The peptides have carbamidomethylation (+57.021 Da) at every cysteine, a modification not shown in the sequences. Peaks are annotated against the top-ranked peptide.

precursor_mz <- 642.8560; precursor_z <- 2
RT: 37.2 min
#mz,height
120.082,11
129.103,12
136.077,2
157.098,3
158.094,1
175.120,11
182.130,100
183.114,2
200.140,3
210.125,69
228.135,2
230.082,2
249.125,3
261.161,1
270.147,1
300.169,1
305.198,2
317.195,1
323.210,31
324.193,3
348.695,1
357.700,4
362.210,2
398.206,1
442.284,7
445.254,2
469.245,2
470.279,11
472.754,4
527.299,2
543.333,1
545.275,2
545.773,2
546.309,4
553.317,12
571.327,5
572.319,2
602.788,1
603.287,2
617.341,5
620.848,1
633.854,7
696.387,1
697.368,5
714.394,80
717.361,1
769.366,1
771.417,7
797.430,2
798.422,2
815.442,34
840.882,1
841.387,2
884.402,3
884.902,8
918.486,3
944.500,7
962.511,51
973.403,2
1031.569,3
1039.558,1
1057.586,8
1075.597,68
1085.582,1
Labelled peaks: none made
Best candidate: not identified
Precursor neutral mass: 1283.697 Da

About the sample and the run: The proteins were cleaved with trypsin. Acquisition details: instrument Orbitrap Exploris 480, fragmentation HCD.